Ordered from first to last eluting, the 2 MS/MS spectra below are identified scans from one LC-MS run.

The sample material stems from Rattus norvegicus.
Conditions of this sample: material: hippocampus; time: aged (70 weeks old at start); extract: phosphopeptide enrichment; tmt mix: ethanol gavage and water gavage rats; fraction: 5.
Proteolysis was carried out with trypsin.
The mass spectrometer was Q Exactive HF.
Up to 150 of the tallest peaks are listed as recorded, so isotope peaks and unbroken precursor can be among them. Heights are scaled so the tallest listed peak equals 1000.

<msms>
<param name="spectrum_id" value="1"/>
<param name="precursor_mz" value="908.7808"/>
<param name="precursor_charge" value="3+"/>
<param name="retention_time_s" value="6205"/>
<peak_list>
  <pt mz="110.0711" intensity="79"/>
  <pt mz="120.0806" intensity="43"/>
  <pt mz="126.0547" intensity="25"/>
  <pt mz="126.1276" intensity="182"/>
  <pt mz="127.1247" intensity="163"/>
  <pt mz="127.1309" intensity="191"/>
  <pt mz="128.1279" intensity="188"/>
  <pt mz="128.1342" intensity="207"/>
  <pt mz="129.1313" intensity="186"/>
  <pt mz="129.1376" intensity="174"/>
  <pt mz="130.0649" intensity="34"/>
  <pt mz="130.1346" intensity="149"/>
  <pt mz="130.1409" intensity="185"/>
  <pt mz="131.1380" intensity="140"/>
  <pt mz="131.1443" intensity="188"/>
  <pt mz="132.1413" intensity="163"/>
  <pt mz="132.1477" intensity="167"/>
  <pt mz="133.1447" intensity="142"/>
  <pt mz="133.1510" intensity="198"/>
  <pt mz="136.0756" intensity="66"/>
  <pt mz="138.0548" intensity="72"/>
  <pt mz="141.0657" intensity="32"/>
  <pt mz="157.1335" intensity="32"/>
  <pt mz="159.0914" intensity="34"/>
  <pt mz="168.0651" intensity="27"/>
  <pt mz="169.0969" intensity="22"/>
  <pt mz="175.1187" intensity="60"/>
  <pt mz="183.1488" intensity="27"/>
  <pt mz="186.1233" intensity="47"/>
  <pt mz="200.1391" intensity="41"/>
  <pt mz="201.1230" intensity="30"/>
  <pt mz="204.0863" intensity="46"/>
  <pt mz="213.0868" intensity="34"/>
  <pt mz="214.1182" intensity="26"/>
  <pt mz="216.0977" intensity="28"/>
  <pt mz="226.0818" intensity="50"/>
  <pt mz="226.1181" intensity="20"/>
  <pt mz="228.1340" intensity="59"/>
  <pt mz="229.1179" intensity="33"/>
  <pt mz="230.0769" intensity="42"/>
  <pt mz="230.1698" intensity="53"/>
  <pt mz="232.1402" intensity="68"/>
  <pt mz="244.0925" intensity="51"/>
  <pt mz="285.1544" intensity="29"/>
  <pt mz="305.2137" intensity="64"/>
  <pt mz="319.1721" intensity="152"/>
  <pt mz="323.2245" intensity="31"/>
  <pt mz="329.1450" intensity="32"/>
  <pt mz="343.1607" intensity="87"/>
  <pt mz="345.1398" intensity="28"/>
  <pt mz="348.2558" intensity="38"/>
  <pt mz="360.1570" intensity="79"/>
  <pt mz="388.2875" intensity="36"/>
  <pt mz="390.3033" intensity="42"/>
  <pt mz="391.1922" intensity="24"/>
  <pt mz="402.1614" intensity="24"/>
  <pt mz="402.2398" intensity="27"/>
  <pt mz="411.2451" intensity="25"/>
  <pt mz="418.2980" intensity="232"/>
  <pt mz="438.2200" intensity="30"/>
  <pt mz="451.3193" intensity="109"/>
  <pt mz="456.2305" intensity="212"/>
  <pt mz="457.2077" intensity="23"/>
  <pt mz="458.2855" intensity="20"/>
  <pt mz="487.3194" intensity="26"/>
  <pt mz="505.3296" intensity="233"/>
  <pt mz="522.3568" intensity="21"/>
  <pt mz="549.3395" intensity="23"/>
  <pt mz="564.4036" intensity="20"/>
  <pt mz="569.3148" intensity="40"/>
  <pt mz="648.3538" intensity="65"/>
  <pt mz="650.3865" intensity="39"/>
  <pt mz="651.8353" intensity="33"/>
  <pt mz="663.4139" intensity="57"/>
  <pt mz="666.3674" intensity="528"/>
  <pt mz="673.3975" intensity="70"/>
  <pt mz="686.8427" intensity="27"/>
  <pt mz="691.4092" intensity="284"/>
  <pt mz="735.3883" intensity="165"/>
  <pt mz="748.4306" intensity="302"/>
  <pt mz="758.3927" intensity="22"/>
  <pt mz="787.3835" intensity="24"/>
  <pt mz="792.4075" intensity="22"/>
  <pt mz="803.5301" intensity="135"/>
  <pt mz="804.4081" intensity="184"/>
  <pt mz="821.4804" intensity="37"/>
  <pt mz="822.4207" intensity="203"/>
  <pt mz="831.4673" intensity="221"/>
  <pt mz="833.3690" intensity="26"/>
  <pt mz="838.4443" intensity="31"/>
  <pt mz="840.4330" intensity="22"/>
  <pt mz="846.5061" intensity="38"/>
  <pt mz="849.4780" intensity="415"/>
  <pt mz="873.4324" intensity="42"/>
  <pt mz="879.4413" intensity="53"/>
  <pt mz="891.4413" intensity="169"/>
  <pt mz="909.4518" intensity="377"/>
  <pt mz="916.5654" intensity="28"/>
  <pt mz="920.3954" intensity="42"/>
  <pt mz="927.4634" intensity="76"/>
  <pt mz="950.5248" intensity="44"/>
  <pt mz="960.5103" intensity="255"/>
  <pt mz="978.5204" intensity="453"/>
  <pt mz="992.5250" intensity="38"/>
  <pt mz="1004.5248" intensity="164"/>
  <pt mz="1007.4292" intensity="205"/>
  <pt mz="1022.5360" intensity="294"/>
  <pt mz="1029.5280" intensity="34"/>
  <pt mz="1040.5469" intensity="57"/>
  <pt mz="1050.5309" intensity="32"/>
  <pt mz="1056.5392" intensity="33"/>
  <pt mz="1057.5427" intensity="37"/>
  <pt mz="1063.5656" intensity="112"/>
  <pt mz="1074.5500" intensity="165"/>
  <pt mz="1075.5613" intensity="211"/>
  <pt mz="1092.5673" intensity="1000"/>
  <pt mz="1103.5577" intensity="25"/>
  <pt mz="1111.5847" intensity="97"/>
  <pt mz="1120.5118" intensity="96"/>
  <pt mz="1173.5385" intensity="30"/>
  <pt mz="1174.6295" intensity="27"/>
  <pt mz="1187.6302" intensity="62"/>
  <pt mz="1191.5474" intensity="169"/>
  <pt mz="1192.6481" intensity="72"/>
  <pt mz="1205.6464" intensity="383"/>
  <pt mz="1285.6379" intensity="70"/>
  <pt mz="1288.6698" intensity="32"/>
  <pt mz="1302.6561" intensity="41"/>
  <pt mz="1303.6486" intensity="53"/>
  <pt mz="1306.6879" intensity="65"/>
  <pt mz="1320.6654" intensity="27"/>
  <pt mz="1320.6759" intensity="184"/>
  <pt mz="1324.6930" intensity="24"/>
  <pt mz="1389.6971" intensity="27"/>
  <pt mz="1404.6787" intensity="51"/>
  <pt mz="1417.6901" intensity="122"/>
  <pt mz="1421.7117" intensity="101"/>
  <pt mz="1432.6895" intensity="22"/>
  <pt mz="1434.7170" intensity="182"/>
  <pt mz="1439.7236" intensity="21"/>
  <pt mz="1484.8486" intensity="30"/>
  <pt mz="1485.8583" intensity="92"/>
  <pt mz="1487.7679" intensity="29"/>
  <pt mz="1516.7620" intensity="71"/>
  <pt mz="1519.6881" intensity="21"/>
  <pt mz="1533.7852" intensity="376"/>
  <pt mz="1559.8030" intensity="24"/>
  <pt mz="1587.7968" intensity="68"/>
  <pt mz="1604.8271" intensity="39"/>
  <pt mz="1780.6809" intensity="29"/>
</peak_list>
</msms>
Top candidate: [TMTpro]-LSWGTENLDNVALSSS[Phospho]PIHSGR (98%)
Error: -1.3 ppm; Taxon: Rattus norvegicus; Precursor neutral mass: 2723.321 Da
Matched peaks:
immonium H: 110.0711
reporter ion: 126.1276
reporter ion: 127.1247
reporter ion: 127.1309
reporter ion: 128.1279
reporter ion: 128.1342
reporter ion: 129.1313
reporter ion: 129.1376
reporter ion: 130.1346
reporter ion: 130.1409
reporter ion: 131.1380
reporter ion: 131.1443
reporter ion: 132.1413
reporter ion: 132.1477
reporter ion: 133.1447
reporter ion: 133.1510
immonium W: 159.0914
y1: 175.1187
NV-CO internal: 186.1233
NL-CO internal: 200.1391
LS internal: 201.1230
NV internal: 214.1182
EN-CO internal: 216.0977
EN-H2O internal: 226.0818
NL internal: 228.1340
LD internal: 229.1179
DN internal: 230.0769
y2: 232.1402
EN internal: 244.0925
NVA internal: 285.1544
intact tag: 305.2137
y3: 319.1721
DNV internal: 329.1450
NLD internal: 343.1607
TEN internal: 345.1398
a1: 390.3033
GTEN internal: 402.1614
b1: 418.2980
y4-H2O: 438.2200
y4: 456.2305
b2-H2O: 487.3194
b2: 505.3296
y5: 569.3148
y6-H2O: 648.3538
a3: 663.4139
y6: 666.3674
b3-H2O: 673.3975
b3: 691.4092
y7-H3PO4: 735.3883
b4: 748.4306
a5: 821.4804
y8-H3PO4: 822.4207
b5-H2O: 831.4673
y7: 833.3690
b5: 849.4780
y8: 920.3954
a6: 950.5248
b6-H2O: 960.5103
b6: 978.5204
y9: 1007.4292
y10-H3PO4: 1022.5360
b7-H2O: 1074.5500
b7-H2O+i: 1075.5613
b7: 1092.5673
y10: 1120.5118
y11-H2O: 1173.5385
b8-H2O: 1187.6302
y11: 1191.5474
y12-H3PO4: 1192.6481
b8: 1205.6464
b9-H2O: 1302.6561
b9-NH3: 1303.6486
y13-H3PO4: 1306.6879
b9: 1320.6759
b10-NH3: 1417.6901
y14-H3PO4: 1421.7117
b10: 1434.7170
b11-NH3: 1516.7620
y14: 1519.6881
b11: 1533.7852
b12-NH3: 1587.7968
b12: 1604.8271

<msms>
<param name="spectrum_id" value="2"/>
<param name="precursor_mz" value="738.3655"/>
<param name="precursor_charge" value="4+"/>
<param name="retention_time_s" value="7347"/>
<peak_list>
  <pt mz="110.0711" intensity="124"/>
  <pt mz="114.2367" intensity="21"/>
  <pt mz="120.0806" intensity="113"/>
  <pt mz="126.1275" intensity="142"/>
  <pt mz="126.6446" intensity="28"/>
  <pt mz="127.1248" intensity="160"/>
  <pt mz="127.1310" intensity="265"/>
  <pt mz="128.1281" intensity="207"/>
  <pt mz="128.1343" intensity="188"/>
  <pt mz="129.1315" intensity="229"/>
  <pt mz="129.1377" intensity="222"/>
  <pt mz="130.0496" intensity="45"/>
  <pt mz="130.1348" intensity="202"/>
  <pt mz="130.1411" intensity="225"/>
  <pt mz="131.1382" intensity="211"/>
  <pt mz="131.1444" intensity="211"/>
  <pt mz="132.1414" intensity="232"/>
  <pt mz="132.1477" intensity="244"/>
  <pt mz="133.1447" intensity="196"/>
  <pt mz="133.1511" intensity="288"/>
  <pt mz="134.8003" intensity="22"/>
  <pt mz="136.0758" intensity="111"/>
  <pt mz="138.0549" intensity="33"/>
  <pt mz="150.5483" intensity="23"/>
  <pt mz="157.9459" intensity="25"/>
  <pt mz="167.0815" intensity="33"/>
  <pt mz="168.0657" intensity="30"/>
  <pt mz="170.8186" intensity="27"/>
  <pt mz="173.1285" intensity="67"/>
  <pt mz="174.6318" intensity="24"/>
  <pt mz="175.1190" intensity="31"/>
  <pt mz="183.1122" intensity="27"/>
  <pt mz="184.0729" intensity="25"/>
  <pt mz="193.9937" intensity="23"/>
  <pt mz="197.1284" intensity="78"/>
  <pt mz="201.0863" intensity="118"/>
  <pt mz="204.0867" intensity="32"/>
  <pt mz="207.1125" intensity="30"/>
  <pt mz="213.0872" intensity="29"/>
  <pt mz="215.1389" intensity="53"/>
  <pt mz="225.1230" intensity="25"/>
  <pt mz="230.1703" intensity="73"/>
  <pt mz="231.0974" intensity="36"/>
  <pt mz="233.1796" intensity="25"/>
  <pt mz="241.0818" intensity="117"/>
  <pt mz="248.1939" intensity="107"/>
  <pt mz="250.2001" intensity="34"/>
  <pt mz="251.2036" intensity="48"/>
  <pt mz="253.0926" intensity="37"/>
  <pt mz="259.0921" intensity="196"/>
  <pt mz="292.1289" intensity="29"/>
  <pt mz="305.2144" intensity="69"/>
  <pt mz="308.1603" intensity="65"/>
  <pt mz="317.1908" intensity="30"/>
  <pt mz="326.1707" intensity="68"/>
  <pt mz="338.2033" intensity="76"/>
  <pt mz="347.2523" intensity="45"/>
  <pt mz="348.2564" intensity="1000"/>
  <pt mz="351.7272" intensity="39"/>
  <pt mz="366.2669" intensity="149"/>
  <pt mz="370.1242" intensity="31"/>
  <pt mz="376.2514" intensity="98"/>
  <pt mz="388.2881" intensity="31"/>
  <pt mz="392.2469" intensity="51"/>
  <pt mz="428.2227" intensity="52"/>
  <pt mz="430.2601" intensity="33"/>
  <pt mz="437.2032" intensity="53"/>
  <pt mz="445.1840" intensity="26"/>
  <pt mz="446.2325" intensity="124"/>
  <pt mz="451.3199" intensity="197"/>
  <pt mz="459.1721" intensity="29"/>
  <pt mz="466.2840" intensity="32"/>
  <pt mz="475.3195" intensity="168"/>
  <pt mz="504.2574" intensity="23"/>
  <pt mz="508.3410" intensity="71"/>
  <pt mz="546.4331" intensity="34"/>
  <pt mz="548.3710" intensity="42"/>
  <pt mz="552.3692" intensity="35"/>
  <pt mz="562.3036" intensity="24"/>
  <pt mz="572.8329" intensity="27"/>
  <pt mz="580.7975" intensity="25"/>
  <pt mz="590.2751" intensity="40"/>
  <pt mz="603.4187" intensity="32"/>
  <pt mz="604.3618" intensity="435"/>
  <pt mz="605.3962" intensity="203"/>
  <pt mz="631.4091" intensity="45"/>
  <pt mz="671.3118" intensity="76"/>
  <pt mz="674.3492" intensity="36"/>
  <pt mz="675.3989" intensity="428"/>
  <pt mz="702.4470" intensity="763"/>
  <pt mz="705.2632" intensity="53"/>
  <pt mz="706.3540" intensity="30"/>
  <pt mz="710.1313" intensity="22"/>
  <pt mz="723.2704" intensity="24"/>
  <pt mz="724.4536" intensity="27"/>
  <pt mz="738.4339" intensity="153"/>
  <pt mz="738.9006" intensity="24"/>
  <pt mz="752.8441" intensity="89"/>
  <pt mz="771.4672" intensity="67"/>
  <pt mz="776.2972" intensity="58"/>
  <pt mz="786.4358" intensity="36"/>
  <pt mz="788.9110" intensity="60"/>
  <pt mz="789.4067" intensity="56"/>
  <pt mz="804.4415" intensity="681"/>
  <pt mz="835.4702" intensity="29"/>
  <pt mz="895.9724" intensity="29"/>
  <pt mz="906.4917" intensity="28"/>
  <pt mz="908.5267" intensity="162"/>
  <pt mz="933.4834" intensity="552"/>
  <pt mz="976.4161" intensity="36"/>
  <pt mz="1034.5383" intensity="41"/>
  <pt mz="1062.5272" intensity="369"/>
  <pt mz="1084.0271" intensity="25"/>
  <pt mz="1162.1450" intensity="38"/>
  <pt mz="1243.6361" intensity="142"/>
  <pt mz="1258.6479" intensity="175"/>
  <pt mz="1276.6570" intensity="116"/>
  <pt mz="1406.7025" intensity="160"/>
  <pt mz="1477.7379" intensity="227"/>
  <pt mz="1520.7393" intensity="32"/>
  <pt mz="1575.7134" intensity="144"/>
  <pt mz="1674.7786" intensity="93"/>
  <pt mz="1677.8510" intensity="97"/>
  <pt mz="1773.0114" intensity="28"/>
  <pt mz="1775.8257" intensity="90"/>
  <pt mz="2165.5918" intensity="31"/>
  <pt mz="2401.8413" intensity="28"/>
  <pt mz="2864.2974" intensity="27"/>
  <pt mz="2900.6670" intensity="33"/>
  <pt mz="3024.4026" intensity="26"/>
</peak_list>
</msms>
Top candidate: [TMTpro]-AVEAEEELTVAYGYDHS[Phospho]PPGK[TMTpro] (99%)
Error: +1.2 ppm; Taxon: Rattus norvegicus; Precursor neutral mass: 2949.433 Da
Matched peaks:
immonium H: 110.0711
reporter ion: 126.1275
reporter ion: 127.1248
reporter ion: 127.1310
reporter ion: 128.1281
reporter ion: 128.1343
reporter ion: 129.1315
reporter ion: 129.1377
reporter ion: 130.1348
reporter ion: 130.1411
reporter ion: 131.1382
reporter ion: 131.1444
reporter ion: 132.1414
reporter ion: 132.1477
reporter ion: 133.1447
reporter ion: 133.1511
immonium Y: 136.0758
LT-H2O internal: 197.1284
EA internal: 201.0863
LT internal: 215.1389
EE-CO internal: 231.0974
EE-H2O internal: 241.0818
DH internal: 253.0926
EE internal: 259.0921
AYG internal: 292.1289
intact tag: 305.2144
a1: 348.2564
y4(2+): 351.7272
b1: 376.2514
y1: 451.3199
EAEE internal: 459.1721
b2: 475.3195
y2: 508.3410
b3: 604.3618
y3: 605.3962
y9(2+): 671.3118
b4: 675.3989
y4: 702.4470
y10(2+): 752.8441
y5-H3PO4: 771.4672
b5-H2O: 786.4358
y12-H3PO4(2+): 788.9110
y12-H3PO4(2+)+i: 789.4067
b5: 804.4415
y14-H3PO4(2+): 895.9724
y6-H3PO4: 908.5267
b6: 933.4834
a7: 1034.5383
b7: 1062.5272
y9-H3PO4: 1243.6361
b9-H2O: 1258.6479
b9: 1276.6570
y10-H3PO4: 1406.7025
y11-H3PO4: 1477.7379
y11: 1575.7134
y12: 1674.7786
y13-H3PO4: 1677.8510
y13: 1775.8257